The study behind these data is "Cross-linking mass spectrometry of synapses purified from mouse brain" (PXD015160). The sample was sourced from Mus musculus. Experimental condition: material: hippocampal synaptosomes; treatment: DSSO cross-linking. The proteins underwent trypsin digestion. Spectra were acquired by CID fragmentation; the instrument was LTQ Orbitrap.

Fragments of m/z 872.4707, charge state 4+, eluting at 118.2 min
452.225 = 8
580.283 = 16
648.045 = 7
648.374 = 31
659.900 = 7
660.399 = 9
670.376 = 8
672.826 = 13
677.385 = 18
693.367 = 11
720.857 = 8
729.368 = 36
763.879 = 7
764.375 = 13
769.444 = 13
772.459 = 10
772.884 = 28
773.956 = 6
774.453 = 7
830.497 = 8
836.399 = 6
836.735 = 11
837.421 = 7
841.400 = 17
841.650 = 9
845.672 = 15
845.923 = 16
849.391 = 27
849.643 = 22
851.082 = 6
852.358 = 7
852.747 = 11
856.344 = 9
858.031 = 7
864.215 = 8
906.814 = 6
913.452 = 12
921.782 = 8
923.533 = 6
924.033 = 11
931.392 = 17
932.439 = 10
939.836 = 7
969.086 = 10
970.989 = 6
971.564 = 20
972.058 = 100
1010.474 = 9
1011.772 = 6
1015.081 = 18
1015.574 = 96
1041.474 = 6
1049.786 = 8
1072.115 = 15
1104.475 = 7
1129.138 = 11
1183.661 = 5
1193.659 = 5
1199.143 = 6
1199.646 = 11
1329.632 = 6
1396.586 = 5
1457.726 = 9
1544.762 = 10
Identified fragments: y11^2+ (659.900) | y13^2+ (773.956) | y14^2+ (830.497) | y16^2+ (923.533) | y17^2+ (972.058) | y17^3+ (648.374) | y18^2+ (1015.574) | y18^3+ (677.385) | y19^2+ (1072.115) | y20^2+ (1129.138) | y21^2+ (1193.659) | y24^3+ (906.814) | y25^3+ (939.836) | b6 (670.376) | b7 (769.444) | b12^2+ (672.826) | b13 (1457.726) | b13^2+ (729.368) | b14 (1544.762) | b14^2+ (772.884) | b18^2+ (970.989) | b13-NH3^2+ (720.857) | b14-H2O^2+ (763.879) | b14-NH3^2+ (764.375) | y11^2+ 13C (660.399) | y13^2+ 13C (774.453) | y16^2+ 13C (924.033)
Best match: KIGELEVGQM[+15.9949]ENISPGQ[+0.9840]IIDEPIRPVNIPRK
Conf.: 85%
Close rivals: another sequence or form, 15%
Mods: oxidation on M10 and deamidation on Q17 | Molecular formula: C152H256N42O49S | Monoisotopic mass: 3485.8552 Da | Share of listed intensity explained: 56% | Cleavages seen: 11 of 30 | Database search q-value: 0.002 | Protein match: Unconventional myosin-Va (Myo5a, Q99104) | Position in protein: 1437-1467 | Species: Mus musculus | Order taken from the database: K1-E6, G8-M10, G16-Q17, I19-D20, E21-K31